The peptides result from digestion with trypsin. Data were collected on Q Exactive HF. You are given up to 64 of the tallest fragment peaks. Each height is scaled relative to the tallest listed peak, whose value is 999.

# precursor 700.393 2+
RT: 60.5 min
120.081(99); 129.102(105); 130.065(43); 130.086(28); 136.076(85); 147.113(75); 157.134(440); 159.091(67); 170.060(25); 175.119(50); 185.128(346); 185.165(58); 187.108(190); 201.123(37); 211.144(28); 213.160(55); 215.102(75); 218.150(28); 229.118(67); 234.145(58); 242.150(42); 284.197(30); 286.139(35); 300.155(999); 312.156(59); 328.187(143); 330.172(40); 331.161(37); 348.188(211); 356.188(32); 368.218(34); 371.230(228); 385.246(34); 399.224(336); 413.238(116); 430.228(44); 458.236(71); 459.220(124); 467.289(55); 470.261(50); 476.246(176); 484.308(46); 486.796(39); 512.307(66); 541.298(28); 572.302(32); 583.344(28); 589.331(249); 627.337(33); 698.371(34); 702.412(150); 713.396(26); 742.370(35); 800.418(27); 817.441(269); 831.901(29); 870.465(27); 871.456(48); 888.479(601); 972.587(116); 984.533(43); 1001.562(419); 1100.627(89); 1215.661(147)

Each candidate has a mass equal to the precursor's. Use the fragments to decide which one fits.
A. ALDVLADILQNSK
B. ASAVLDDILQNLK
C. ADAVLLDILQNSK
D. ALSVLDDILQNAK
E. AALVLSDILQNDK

Candidate A: ALDVLADILQNSK.

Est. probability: 0.99
Explained peaks:
147.113	y1 +K
234.145	y2 +S
348.188	y3 +N
476.246	y4 +Q
589.331	y5 +L
702.412	y6 +I
817.441	y7 +D
888.479	y8 +A
1001.562	y9 +L
1100.627	y10 +V
1215.661	y11 +D
185.128	b2 +AL
300.155	b3 +D
399.224	b4 +V
512.307	b5 +L
583.344	b6 +A
698.371	b7 +D
129.102	y1-H2O
130.086	y1-NH3
331.161	y3-NH3
458.236	y4-H2O
459.220	y4-NH3
572.302	y5-NH3
800.418	y7-NH3
870.465	y8-H2O
871.456	y8-NH3
984.533	y9-NH3
157.134	a2
371.230	a4
185.165	internal VL-CO
187.108	internal DV-CO
201.123	internal LD-CO
213.160	internal VL
215.102	internal DV
229.118	internal LD
242.150	internal LQ
284.197	internal VLA
328.187	internal LDV
413.238	internal LADI
470.261	internal DILQ